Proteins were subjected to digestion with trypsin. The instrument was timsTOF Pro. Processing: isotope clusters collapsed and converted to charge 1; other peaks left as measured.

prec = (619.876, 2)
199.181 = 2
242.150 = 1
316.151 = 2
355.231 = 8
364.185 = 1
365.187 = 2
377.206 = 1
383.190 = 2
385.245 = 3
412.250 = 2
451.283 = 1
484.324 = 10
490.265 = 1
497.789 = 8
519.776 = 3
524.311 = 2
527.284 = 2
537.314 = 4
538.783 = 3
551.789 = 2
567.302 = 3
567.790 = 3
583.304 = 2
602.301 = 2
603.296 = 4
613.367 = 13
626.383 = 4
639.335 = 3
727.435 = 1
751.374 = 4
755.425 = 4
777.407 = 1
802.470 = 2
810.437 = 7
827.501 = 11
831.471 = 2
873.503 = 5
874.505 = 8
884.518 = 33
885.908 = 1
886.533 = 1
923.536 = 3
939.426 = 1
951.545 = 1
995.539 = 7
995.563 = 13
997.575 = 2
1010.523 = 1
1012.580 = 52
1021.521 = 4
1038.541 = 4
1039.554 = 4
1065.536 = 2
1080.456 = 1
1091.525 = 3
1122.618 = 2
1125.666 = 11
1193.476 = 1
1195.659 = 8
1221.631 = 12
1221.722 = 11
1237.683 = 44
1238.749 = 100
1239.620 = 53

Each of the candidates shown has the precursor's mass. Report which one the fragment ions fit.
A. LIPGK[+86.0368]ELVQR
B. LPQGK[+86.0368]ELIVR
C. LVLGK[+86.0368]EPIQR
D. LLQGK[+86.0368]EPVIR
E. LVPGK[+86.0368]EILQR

D, that is, LLQGK[+86.0368]EPVIR. Matched b and y ions: 2 for A, 1 for B, 2 for C, 11 for D and 2 for E.

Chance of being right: 90%
Assignments: 199.181: a2, 355.231: b3, 412.250: b4, 484.324: y4, 497.789: y8-H2O^2, 524.311: b9-NH3^2, 613.367: y5, 626.383: b5, 727.435: a6, 755.425: b6, 827.501: y6, 884.518: y7, 951.545: b8, 995.563: y8-NH3, 1012.580: y8, 1125.666: y9, 1238.749: precursor